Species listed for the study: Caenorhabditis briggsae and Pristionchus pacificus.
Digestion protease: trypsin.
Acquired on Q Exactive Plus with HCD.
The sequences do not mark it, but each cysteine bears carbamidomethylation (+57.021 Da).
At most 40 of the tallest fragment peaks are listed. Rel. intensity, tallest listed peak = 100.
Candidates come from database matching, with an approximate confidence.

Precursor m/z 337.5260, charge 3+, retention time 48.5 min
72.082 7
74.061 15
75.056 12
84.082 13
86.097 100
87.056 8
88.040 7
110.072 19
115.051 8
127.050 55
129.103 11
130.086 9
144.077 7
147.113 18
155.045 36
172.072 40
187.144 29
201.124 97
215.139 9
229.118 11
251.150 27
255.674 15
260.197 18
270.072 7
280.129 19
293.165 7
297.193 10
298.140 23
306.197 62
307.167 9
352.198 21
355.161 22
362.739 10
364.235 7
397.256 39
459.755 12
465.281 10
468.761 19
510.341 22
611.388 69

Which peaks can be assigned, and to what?
y1 147.11, y1²⁺ 74.06, y2 260.20, y3 397.26, y4 510.34, y4²⁺ 255.67, y5 611.39, y5²⁺ 306.20, y6²⁺ 362.74, b2 172.07, y1-H2O 129.10, y1-NH3 130.09, y5-H2O²⁺ 297.19, y8-NH3²⁺ 468.76, b2-NH3 155.05, b3-NH3 270.07, a2 144.08, int. IT-CO 187.14, int. DI-CO 201.12, int. IT 215.14, int. DI 229.12, int. LH 251.15, int. TLH 352.20, int. LHL 364.24, int. ITLH 465.28, immonium K-NH3 84.08, immonium L/I 86.10, immonium N 87.06, immonium D 88.04, immonium H 110.07

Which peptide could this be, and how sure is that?
GNDITLHLK (confidence 99%)

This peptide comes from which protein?
Basement membrane-specific heparan sulfate proteoglycan core protein (WBGene00099475, A0A8R1YA67, Pristionchus pacificus), residues 1749 to 1757.

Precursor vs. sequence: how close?
m/z calculated: 337.5258. Resulting error: +0.5 ppm.